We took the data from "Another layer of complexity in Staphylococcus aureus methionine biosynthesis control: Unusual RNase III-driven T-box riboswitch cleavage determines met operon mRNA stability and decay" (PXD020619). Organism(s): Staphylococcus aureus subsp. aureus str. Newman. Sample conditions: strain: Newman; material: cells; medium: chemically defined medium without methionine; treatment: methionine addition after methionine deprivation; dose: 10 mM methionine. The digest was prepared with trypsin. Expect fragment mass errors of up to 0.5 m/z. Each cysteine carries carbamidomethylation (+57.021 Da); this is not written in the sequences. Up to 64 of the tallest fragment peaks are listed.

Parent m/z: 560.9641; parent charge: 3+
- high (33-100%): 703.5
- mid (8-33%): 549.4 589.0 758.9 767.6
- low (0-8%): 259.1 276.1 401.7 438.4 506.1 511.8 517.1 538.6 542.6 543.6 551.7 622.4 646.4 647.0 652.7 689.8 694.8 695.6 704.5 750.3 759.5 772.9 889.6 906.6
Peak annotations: 401.7 y7++ | 538.6 y10++ +SGE | 589.0 y11++ +T | 646.4 y12++ +D | 703.5 y13++ +N | 767.6 y14++ +Q | 276.1 b2 +FQ | 750.3 b7 | 259.1 b2-NH3 | 758.9 y14-NH3++ or y14-H2O++
Proposed sequence: FQNDTSGELK[Label:13C(6)15N(2)]DAVLK[Label:13C(6)15N(2)] (firm)
Mods: a heavy SILAC label on K10 and a heavy SILAC label on K15; Calculated monoisotopic mass: 1679.8701 Da; Intensity explained: 71%; Residues the ladder does not order: S6-G7, L9-K15